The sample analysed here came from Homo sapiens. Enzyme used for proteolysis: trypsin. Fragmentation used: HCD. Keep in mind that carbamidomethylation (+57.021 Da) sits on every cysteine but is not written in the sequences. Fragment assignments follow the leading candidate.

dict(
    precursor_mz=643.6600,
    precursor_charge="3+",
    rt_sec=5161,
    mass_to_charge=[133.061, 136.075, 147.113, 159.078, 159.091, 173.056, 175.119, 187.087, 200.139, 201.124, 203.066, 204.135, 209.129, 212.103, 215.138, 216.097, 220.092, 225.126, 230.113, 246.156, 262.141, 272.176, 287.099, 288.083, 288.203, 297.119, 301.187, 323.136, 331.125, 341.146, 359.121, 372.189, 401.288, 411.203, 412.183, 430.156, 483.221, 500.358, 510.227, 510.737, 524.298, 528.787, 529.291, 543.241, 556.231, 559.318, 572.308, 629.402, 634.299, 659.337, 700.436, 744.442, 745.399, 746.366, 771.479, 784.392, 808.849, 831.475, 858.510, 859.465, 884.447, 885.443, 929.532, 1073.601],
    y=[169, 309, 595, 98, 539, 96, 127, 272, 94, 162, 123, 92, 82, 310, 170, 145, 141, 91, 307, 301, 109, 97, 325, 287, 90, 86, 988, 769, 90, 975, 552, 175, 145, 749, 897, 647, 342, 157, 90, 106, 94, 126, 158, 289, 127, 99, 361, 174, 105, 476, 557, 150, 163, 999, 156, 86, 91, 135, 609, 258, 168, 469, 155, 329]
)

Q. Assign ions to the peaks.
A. y1 (175.119), y2 (288.203), y3 (401.288), y4 (500.358), y5 (629.402), y6 (700.436), y7 (771.479), y8 (858.510), y11 (1073.601), b3 (341.146), b4 (412.183), b5 (483.221), y11-NH3++ (528.787), b3-H2O (323.136), internal AAS-H2O (212.103), internal GSA (216.097), internal AAS (230.113), internal TQAA (372.189), y11-NH3++ 13C (529.291)

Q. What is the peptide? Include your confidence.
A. (-17.03)-QTQAASASQGSASAAEVLLR
Certainty: firm

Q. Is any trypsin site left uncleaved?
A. No.

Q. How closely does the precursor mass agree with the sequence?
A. Compared with the calculated m/z (643.6606), the error amounts to -0.9 ppm.

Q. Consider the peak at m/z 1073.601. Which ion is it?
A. m/z 1073.601 is labelled y11, which refers to the last 11 residues (GSASAAEVLLR), charge 1+.

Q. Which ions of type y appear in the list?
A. y1, y2, y3, y4, y5, y6, y7, y8 and y11.